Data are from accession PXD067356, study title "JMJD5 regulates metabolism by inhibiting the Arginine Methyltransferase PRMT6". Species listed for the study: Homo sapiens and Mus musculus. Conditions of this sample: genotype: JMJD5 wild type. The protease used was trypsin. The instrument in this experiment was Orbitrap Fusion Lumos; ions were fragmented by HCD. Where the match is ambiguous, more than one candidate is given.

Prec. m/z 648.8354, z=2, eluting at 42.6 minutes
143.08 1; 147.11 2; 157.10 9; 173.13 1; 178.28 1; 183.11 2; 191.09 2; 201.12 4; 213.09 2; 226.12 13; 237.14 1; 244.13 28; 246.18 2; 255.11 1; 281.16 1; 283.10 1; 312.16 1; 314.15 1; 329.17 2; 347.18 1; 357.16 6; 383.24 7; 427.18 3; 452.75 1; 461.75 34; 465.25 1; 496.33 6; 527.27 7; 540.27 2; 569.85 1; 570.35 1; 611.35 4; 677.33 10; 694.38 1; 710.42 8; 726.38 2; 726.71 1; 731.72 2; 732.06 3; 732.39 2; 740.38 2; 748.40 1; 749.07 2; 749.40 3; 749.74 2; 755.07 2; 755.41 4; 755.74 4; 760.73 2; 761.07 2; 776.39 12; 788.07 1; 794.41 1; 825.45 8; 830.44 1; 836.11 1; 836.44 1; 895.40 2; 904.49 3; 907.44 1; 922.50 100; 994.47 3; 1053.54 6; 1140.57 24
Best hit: [Carbamyl]-ISMPDVDLHVK
Match probability: 85%
Could also be: none found
Error: +1.4 ppm
Matched intensity: 78%
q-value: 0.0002
Taxon: Homo sapiens
Labelled peaks: 147.11 (y1 +K) | 246.18 (y2 +V) | 383.24 (y3 +H) | 496.33 (y4 +L) | 611.35 (y5 +D) | 710.42 (y6 +V) | 825.45 (y7 +D) | 922.50 (y8 +P) | 461.75 (y8(2+)) | 1053.54 (y9 +M) | 527.27 (y9(2+)) | 1140.57 (y10 +S) | 157.10 (b1 +[Carbamyl]-I) | 244.13 (b2 +S) | 904.49 (y8-18) | 452.75 (y8-18(2+)) | 226.12 (b2-18) | 357.16 (b3-18) | 347.18 (a3) | 213.09 (internal-PD) | 237.14 (internal-HV) | 312.16 (internal-PDV) | 427.18 (internal-PDVD) | 465.25 (internal-VDLH) | 540.27 (internal-PDVDL) | 677.33 (internal-PDVDLH)